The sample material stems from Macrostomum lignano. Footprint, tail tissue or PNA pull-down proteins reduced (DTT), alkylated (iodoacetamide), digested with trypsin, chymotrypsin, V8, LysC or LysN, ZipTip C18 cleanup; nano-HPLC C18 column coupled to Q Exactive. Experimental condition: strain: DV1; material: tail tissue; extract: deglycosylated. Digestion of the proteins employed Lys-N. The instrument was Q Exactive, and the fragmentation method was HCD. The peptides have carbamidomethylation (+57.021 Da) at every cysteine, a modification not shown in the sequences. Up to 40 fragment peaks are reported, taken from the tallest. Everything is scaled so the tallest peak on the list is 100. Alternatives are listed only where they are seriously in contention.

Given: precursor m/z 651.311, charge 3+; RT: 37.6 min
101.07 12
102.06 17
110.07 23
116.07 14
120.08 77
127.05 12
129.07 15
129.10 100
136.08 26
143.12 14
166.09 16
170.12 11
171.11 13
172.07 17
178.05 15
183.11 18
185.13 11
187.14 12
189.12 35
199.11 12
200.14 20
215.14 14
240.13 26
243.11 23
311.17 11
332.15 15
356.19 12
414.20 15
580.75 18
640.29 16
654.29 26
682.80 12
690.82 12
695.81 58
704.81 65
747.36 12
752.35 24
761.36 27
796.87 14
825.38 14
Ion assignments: 101.07 int(AG-CO); 102.06 imm. E; 120.08 imm. F; 129.07 int(AG); 171.11 y(2)-H2O; 172.07 int(GN); 183.11 b(2)-NH3; 185.13 int(IA); 187.14 int(TI-CO); 189.12 y(2); 200.14 b(2); 215.14 int(TI); 243.11 int(AGN); 311.17 b(3)-H2O; 356.19 int(IAGN); 414.20 y(5)-NH3; 580.75 b(10) 2+; 654.29 b(11) 2+; 695.81 b(12)-H2O 2+; 704.81 b(12) 2+; 752.35 b(13)-H2O 2+; 761.36 b(13) 2+; 796.87 b(14) 2+; 825.38 b(15) 2+
Proposed peptide: KAEMDARDENFTIAGNLG
Estimated probability: 0.90
Modifications: none
Theoretical neutral mass: 1950.9105 Da
Explained intensity: 63%
Bond coverage: 8 of 17
Neutral mass: 1950.911 Da
Residues the ladder does not order: K1-A2, E3-N10, L17-G18